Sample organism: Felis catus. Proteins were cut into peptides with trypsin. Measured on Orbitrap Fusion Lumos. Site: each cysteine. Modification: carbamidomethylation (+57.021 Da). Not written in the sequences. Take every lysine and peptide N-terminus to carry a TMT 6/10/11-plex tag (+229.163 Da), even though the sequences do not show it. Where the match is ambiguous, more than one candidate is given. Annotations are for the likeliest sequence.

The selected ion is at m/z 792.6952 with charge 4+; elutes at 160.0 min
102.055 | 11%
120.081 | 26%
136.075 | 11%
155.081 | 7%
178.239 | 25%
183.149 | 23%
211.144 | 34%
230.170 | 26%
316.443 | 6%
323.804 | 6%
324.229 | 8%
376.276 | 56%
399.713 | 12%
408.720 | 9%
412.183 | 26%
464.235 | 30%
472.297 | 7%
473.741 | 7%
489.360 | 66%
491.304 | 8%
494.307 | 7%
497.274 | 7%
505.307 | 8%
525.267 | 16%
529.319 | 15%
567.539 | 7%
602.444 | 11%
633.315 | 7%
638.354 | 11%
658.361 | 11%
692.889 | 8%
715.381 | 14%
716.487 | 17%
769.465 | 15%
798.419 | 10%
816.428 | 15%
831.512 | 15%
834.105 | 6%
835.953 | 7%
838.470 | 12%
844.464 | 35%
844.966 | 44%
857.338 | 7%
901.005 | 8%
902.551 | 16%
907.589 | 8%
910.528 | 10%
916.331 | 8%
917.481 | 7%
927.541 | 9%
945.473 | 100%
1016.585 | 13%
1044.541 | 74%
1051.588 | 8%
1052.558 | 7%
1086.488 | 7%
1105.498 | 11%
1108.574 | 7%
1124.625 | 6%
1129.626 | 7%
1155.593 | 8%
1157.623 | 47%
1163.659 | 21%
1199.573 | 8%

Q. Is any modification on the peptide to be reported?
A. No modification to report.

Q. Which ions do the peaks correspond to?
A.
102.055 → imm. E
120.081 → imm. F
155.081 → int. PG
183.149 → int. IP-CO
211.144 → int. IP
230.170 → tag ion
324.229 → int. IPL
376.276 → y1
412.183 → int. PGAGE
489.360 → y2
525.267 → int. PGAGEI
529.319 → b3
602.444 → y3
658.361 → b4
715.381 → b5
716.487 → y4
798.419 → b6-H2O
816.428 → b6
831.512 → y5
835.953 → y14-NH3^2
844.464 → y14^2
844.966 → y14^2 13C
901.005 → y15^2
902.551 → y6
917.481 → a7
945.473 → b7
1016.585 → y7
1044.541 → b8
1129.626 → a9
1157.623 → b9
1163.659 → y8

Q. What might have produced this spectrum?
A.
  GIEEGTEVIPLIPGAGEIFNADNIIK, 99%

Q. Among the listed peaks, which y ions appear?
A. y1, y2, y3, y4, y5, y6, y7, y8, y14 and y15.